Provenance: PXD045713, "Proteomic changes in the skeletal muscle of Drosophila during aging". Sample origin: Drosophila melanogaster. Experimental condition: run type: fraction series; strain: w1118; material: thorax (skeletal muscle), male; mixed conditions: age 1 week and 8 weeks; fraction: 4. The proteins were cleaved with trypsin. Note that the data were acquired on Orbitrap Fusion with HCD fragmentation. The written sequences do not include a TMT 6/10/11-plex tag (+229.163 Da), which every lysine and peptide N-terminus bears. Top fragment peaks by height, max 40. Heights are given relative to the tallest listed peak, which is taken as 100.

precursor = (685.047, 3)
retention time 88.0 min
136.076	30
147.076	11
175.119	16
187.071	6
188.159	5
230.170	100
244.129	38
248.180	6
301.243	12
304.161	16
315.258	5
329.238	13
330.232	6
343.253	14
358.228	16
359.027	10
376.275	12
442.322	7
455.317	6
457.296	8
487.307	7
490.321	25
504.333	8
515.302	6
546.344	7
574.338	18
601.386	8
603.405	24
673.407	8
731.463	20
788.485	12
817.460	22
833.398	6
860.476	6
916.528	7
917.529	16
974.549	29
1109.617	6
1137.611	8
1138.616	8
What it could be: {"LFLQGEGYVSEKPQ": 0.99}
Mods: only the fixed ones
Theoretical neutral mass: 2052.1297 Da
Explained intensity: 73%
Bond coverage: 12 of 13
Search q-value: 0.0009
Protein match: Misexpression suppressor of KSR 2, isoform B (MESK2, Q9I7V7)
Position in protein: 412-425
Taxon: Drosophila melanogaster
Measured neutral mass: 2052.119 Da
Labelled peaks:
136.076	30 imm Y
147.076	11 y1
175.119	16 ?
187.071	6 internal-GE
188.159	5 ?
230.170	100 whole tag
244.129	38 y2
248.180	6 ?
301.243	12 ?
304.161	16 ?
315.258	5 a1
329.238	13 ?
330.232	6 ?
343.253	14 b1
358.228	16 ?
359.027	10 ?
376.275	12 ?
442.322	7 ?
455.317	6 internal-KP
457.296	8 ?
487.307	7 internal-EK
490.321	25 b2
504.333	8 ?
515.302	6 ?
546.344	7 ?
574.338	18 internal-SEK
601.386	8 y3
603.405	24 b3
673.407	8 internal-VSEK
731.463	20 b4
788.485	12 b5
817.460	22 y5
833.398	6 ?
860.476	6 ?
916.528	7 y6
917.529	16 b6
974.549	29 b7
1109.617	6 a8
1137.611	8 b8
1138.616	8 b8 iso1